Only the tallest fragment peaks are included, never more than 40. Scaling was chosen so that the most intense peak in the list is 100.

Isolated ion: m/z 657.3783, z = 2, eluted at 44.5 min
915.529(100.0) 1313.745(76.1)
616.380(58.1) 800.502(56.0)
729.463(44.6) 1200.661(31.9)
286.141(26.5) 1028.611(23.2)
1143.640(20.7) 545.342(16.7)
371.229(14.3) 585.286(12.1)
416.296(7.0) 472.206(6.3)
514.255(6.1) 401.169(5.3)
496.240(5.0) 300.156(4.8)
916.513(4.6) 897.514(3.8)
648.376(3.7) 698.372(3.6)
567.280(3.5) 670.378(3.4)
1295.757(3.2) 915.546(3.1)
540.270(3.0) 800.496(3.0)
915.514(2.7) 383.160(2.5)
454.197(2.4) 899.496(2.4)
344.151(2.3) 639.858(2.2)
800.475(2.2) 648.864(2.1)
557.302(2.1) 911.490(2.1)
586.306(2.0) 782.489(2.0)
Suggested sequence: LGDIDALAELKR
Posterior probability: 99%
Other contenders: nothing close
Modifications: none | Monoisotopic mass: 1312.7351 Da | Precursor mass error: +5.3 ppm | Bonds covered: 9 of 11 | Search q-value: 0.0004 | Protein match: Small ribosomal subunit protein bS1 (D1631_12990, A0A3M7L991) | Precursor neutral mass: 1312.742 Da | Order not fixed by the main ion series: L10-R12
Peak assignments: 915.529 = y8, 1313.745 = precursor, 616.380 = y5, 729.463 = y6, 1200.661 = y11, 286.141 = b3, 1028.611 = y9, 1143.640 = y10, 545.342 = y4, 371.229 = int ELK, 585.286 = b6, 416.296 = y3, 514.255 = b5, 401.169 = int GDID, 496.240 = b5-H2O, 300.156 = int IDA, 897.514 = y8-H2O, 648.376 = precursor-H2O 2+, 698.372 = b7, 567.280 = b6-H2O, 670.378 = a7, 800.496 = y7, 648.864 = precursor-NH3 2+, 782.489 = y7-H2O

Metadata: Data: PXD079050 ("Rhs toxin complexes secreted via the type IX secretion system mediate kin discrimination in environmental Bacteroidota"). The sample originates from Chryseobacterium nematophagum. The sample: material: culture supernatant (secreted proteins); time: overnight culture; extract: TCA precipitation. The proteins had been digested by trypsin. Tandem mass spectra were obtained on timsTOF HT.